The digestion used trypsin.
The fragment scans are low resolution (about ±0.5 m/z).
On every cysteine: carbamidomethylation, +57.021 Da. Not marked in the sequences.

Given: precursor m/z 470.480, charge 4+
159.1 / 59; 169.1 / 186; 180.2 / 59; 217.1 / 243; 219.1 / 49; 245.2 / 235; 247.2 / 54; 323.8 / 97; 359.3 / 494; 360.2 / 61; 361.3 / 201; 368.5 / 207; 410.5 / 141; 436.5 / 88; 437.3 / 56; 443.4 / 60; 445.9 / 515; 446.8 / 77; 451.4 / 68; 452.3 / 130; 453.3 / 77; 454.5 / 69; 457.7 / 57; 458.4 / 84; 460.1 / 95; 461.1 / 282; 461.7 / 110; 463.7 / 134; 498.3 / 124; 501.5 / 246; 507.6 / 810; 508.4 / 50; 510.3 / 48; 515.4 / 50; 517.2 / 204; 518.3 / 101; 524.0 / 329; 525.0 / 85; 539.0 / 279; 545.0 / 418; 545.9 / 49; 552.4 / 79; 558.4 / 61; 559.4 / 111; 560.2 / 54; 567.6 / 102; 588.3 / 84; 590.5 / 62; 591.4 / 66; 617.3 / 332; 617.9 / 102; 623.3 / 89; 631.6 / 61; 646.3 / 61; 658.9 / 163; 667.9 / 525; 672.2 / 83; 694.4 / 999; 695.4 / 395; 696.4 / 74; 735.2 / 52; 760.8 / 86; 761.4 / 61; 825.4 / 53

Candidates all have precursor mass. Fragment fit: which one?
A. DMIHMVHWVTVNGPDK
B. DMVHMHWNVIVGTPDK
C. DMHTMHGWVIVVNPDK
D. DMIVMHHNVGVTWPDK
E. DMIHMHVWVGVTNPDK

Best fit: D

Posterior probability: 0.99
Assigned peaks:
  507.6 y_13^3 or b_13^3
  667.9 b_12^2
  445.9 b_12^3
  359.3 y_3
  545.0 y_14^3 or y_4
  617.3 b_11^2
  245.2 y_2-17
  658.9 b_12-18^2
  323.8 y_5^2
  760.8 b_13^2 or y_13^2
  451.4 y_8^2
  646.3 y_5
  159.1 immonium W
  180.2 y_3^2
  247.2 b_2
  219.1 a_2